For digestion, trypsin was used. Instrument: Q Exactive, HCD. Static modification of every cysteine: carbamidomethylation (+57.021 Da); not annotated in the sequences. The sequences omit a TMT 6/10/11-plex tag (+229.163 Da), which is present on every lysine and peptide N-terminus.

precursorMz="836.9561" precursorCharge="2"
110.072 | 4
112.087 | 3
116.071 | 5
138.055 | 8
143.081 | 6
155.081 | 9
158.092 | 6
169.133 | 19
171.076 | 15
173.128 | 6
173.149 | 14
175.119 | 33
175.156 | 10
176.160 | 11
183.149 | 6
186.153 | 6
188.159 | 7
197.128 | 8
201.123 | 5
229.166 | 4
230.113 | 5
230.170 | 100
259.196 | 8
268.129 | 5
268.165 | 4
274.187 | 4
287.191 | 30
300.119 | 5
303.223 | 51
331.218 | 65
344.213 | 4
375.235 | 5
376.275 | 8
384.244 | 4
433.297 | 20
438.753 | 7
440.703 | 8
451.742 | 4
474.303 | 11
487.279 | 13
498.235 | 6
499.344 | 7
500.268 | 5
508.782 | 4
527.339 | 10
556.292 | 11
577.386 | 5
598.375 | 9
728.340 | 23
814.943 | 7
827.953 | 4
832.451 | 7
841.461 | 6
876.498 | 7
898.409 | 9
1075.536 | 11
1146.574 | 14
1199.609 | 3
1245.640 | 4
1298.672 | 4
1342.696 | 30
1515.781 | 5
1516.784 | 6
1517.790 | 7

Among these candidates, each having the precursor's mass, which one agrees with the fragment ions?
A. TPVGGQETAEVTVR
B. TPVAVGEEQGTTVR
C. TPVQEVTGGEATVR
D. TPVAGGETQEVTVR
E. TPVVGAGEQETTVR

D, that is, TPVAGGETQEVTVR.

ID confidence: 0.99
Annotation: imm R-NH3 112.087, y_1-NH3 158.092, y_1 175.119, cleaved tag 230.170, PVA internal 268.165, y_2 274.187, a_1 303.223, b_1 331.218, y_3 375.235, y_4 474.303, a_3 499.344, b_3 527.339, b_4 598.375, p-H2O 2+ 827.953, y_7 832.451, b_7 841.461, y_10 1075.536, y_11 1146.574, b_10 1199.609, y_12 1245.640, b_11 1298.672, y_13 1342.696